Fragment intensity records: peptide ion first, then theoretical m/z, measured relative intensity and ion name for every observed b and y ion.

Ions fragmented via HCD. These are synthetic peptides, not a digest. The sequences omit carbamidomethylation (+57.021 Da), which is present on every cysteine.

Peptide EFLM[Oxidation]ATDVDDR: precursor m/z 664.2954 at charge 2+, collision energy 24
175.119 → 7 "y1"
277.118 → 41 "b2"
290.146 → 24 "y2"
390.202 → 12 "b3"
405.173 → 27 "y3"
469.698 → 37 "y8^2+"
504.241 → 13 "y4"
526.240 → 78 "y9^2+"
537.238 → 10 "b4"
599.774 → 13 "y10^2+"
619.268 → 35 "y5"
720.316 → 69 "y6"
791.353 → 100 "y7"
938.388 → 54 "y8"
1051.472 → 21 "y9"

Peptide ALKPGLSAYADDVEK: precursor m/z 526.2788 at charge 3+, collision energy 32
147.113 → 9 "y1"
185.128 → 14 "b2"
276.155 → 15 "y2"
313.223 → 2 "b3"
334.211 → 1 "b7^2+"
369.729 → 2 "b8^2+"
375.224 → 13 "y3"
420.193 → 16 "y7^2+"
467.298 → 5 "b5"
486.779 → 2 "b10^2+"
490.251 → 23 "y4"
580.382 → 18 "b6"
605.278 → 46 "y5"
632.806 → 11 "y12^2+"
667.414 → 20 "b7"
676.315 → 100 "y6"
696.854 → 31 "y13^2+"
738.451 → 31 "b8"
753.396 → 3 "y14^2+"
839.378 → 74 "y7"
901.514 → 3 "b9"
910.415 → 21 "y8"
997.447 → 9 "y9"
1110.531 → 1 "y10"
1167.553 → 3 "y11"
1264.606 → 5 "y12"

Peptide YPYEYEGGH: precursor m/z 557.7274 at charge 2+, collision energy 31
156.077 → 54 "y1"
213.098 → 12 "y2"
261.123 → 41 "b2"
270.120 → 33 "y3"
399.162 → 17 "y4"
476.196 → 100 "y8^2+"
553.229 → 9 "b4"
562.226 → 55 "y5"
691.268 → 58 "y6"
854.332 → 81 "y7"
951.384 → 25 "y8"

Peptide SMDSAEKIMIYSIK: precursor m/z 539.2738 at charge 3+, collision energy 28
147.113 → 7 "y1"
219.080 → 13 "b2"
260.197 → 2 "y2"
334.107 → 4 "b3"
347.229 → 2 "y3"
498.302 → 2 "y8^2+"
510.292 → 7 "y4"
562.823 → 2 "y9^2+"
598.341 → 7 "y10^2+"
621.218 → 1 "b6"
623.376 → 7 "y5"
641.857 → 20 "y11^2+"
699.371 → 100 "y12^2+"
754.417 → 9 "y6"
764.891 → 9 "y13^2+"
862.398 → 3 "b8"
867.501 → 6 "y7"
993.438 → 1 "b9"
995.596 → 2 "y8"
1124.638 → 1 "y9"

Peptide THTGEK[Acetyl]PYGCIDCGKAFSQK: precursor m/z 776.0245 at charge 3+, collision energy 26
147.113 → 15 "y1"
239.114 → 100 "b2"
340.162 → 23 "b3"
362.203 → 13 "y3"
397.183 → 4 "b4"
463.232 → 18 "y8^2+"
520.745 → 5 "y9^2+"
526.226 → 7 "b5"
580.309 → 11 "y5"
657.302 → 4 "y11^2+"
696.331 → 48 "b6"
765.425 → 6 "y7"
815.871 → 51 "y14^2+"
900.924 → 26 "y15^2+"
925.456 → 18 "y8"
993.956 → 42 "y17^2+"
1013.469 → 5 "b9"
1040.483 → 32 "y9"
1044.480 → 79 "y18^2+"
1153.567 → 6 "y10"
1173.499 → 5 "b10"
1370.619 → 6 "y12"
1401.610 → 5 "b12"
1630.735 → 15 "y14"

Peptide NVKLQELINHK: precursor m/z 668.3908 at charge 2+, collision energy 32
147.113 → 21 "y1"
214.119 → 43 "b2"
284.172 → 34 "y2"
342.214 → 11 "b3"
398.215 → 41 "y3"
455.298 → 39 "b4"
497.788 → 8 "y8^2+"
511.299 → 17 "y4"
561.835 → 75 "y9^2+"
583.356 → 7 "b5"
595.338 → 9 "b10^2+"
611.369 → 17 "y10^2+"
624.383 → 18 "y5"
712.399 → 7 "b6"
753.425 → 27 "y6"
825.483 → 7 "b7"
881.484 → 43 "y7"
938.567 → 6 "b8"
994.568 → 100 "y8"
1052.610 → 10 "b9"
1122.663 → 47 "y9"

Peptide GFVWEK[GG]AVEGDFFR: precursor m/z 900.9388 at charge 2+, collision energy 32
175.119 → 13 "y1"
205.097 → 25 "b2"
304.166 → 17 "b3"
469.256 → 32 "y3"
591.799 → 12 "y9^2+"
641.304 → 41 "y5"
770.347 → 43 "y6"
861.425 → 11 "b6"
869.415 → 51 "y7"
940.452 → 100 "y8"
1182.590 → 64 "y9"
1311.633 → 52 "y10"
1497.712 → 31 "y11"

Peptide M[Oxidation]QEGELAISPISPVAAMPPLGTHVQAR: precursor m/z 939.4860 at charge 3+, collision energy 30
175.119 → 3 "y1"
276.101 → 9 "b2"
374.215 → 1 "y3"
405.144 → 7 "b3"
462.165 → 2 "b4"
489.778 → 7 "y9^2+"
538.304 → 52 "y10^2+"
591.208 → 6 "b5"
603.824 → 1 "y11^2+"
704.292 → 5 "b6"
768.411 → 7 "y7"
772.922 → 2 "y15^2+"
775.329 → 9 "b7"
881.495 → 4 "y8"
888.413 → 13 "b8"
921.506 → 5 "y18^2+"
965.022 → 2 "y19^2+"
975.445 → 9 "b9"
978.548 → 14 "y9"
1075.601 → 100 "y10"
1185.582 → 4 "b11"
1206.641 → 12 "y11"
1272.614 → 2 "b12"
1277.678 → 9 "y12"
1348.715 → 7 "y13"
1544.837 → 6 "y15"

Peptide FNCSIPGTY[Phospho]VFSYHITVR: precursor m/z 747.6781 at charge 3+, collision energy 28
175.119 → 4 "y1"
262.119 → 8 "b2"
375.235 → 4 "y3"
422.149 → 5 "b3"
488.319 → 2 "y4"
509.181 → 2 "b4"
622.265 → 2 "b5"
625.378 → 5 "y5"
733.347 → 3 "y11^2+"
761.858 → 6 "y12^2+"
788.441 → 2 "y6"
810.385 → 100 "y13^2+"
866.927 → 4 "y14^2+"
875.473 → 5 "y7"
1022.542 → 6 "y8"
1121.610 → 3 "y9"
1619.762 → 1 "y13"